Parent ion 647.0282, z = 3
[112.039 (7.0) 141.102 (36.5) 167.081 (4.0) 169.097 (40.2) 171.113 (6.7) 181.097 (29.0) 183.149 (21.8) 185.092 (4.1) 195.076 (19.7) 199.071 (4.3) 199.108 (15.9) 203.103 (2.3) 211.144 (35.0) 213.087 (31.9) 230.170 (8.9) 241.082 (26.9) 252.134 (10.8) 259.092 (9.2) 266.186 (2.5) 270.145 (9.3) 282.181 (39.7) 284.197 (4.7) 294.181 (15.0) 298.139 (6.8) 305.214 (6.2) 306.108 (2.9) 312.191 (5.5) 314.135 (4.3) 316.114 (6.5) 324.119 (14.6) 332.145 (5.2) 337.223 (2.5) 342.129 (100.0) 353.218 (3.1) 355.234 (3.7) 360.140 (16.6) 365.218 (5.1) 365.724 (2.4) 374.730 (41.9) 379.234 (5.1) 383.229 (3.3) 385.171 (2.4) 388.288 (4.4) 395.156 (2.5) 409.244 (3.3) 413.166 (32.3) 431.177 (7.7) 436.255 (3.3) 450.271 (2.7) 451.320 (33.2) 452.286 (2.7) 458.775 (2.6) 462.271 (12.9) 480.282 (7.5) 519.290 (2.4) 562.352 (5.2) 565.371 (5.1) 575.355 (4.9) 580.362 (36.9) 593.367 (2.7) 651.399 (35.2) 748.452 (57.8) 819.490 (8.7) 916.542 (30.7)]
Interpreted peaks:
451.320 → y1 +K[+304.2071]
580.362 → y2 +E
651.399 → y3 +A
748.452 → y4 +P
374.730 → y4++
819.490 → y5 +A
916.542 → y6 +P
458.775 → y6++
259.092 → b2 +[+42.0106]-SE
360.140 → b3 +T
431.177 → b4 +A
562.352 → y2-H2O
365.724 → y4-H2O++
241.082 → b2-H2O
342.129 → b3-H2O
413.166 → b4-H2O
332.145 → a3
141.102 → AP-CO internal
169.097 → AP internal
171.113 → PT-CO internal
181.097 → PT-H2O internal
183.149 → PL-CO internal
199.108 → PT internal
211.144 → PL internal
252.134 → TAP-H2O internal
270.145 → TAP internal
282.181 → APL internal
294.181 → PTI-H2O internal
298.139 → PAE internal
312.191 → PTI internal
353.218 → APLA internal
379.234 → PLAP internal
383.229 → TAPL internal
409.244 → PTIP internal
480.282 → PLAPT internal
593.367 → PLAPTI internal
305.214 → cleaved tag
Plausible peptides:
1. [+42.0106]-SETAPLAPTIPAPAEK[+304.2071] | 99%
Calculated mass: 1938.0634 Da
Share of listed intensity explained: 81%
Source protein: Histone H1.3 (H1-3, P16402)
Residues: 2-17
Protein's organism: Homo sapiens
Precursor neutral mass: 1938.063 Da
Order not shown by the fragments: S1-E2, P5-I10

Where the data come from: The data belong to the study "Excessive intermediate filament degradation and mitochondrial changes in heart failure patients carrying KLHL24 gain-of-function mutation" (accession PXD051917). The specimen is from Homo sapiens. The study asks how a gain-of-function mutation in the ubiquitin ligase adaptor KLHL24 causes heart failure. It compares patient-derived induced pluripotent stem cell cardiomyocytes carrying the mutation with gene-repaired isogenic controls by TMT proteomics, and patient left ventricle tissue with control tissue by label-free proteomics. Protein cleavage by trypsin. Acquisition details: instrument Orbitrap Exploris 480, fragmentation HCD.